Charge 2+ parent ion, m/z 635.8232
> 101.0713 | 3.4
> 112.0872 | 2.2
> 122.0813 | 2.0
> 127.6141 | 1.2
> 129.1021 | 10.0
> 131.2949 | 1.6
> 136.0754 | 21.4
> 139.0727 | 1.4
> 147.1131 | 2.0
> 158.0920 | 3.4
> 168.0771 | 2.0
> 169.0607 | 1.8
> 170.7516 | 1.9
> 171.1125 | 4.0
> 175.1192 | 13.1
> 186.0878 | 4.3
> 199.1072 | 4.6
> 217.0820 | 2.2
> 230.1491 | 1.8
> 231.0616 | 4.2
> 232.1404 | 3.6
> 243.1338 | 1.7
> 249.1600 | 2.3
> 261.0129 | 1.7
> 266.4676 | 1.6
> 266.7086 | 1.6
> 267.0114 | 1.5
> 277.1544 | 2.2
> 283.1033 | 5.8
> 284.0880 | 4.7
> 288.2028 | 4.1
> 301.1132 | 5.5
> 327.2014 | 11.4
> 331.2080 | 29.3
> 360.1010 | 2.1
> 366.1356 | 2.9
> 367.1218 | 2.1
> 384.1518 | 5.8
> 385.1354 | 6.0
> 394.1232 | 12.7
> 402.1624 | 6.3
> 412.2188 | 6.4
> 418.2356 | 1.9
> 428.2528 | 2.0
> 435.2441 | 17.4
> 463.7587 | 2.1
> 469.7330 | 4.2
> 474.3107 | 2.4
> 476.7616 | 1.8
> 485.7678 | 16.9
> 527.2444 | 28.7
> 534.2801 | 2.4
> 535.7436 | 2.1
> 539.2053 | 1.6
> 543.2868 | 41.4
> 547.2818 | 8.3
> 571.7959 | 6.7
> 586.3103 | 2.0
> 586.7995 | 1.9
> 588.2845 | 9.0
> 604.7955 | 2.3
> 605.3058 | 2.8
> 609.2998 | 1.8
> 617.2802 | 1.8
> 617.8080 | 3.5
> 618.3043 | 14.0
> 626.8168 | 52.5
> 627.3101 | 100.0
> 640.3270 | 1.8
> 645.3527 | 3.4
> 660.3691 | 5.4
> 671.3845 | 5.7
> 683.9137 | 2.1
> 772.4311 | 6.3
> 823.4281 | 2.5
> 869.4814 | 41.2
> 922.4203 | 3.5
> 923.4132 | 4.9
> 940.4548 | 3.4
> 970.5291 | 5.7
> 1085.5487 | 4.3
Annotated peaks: {"175.1192": "y1", "232.1404": "y2", "331.2080": "y3", "543.2868": "y5", "671.3845": "y6", "772.4311": "y7", "869.4814": "y8", "435.2441": "y8++", "970.5291": "y9", "485.7678": "y9++", "1085.5487": "y10", "571.7959": "y11++", "186.0878": "b2", "301.1132": "b3", "402.1624": "b4", "476.7616": "y9-H2O++", "534.2801": "y10-H2O++", "168.0771": "b2-H2O", "169.0607": "b2-NH3", "283.1033": "b3-H2O", "284.0880": "b3-NH3", "384.1518": "b4-H2O", "385.1354": "b4-NH3", "922.4203": "b9-H2O", "923.4132": "b9-NH3", "101.0713": "a1", "158.0920": "a2", "626.8168": "p-H2O++", "627.3101": "p-NH3++", "171.1125": "int. TP-CO", "199.1072": "int. TP", "217.0820": "int. DT", "230.1491": "int. TK", "327.2014": "int. PTK", "428.2528": "int. TPTK", "112.0872": "imm. R-NH3"}
Leading candidate: QGDTPTKPDVGR
Certainty: 0.99
PTMs: none | Elemental formula: C52H87N17O20 | Calculated mass: 1269.6313 Da | Matched intensity: 69% | Bond coverage: 10 of 11 | From protein: non-specific serine/threonine protein kinase (AXG93_2587s1380, A0A176WSA1) | Measured neutral mass: 1269.632 Da | Stretches of unproven order: P8-D9

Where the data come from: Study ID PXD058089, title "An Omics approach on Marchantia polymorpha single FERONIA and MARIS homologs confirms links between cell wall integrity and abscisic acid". The sample derives from Marchantia polymorpha. Sample details: run type: fraction series; material: thallus with rhizoids; pooled conditions: Tak-1, Tak-2, Mpfer-1, Mpmri-1; extract: strong cation exchange fractionation; fraction: SCX fraction 6. Digested with trypsin. Acquired on Q Exactive Plus with HCD.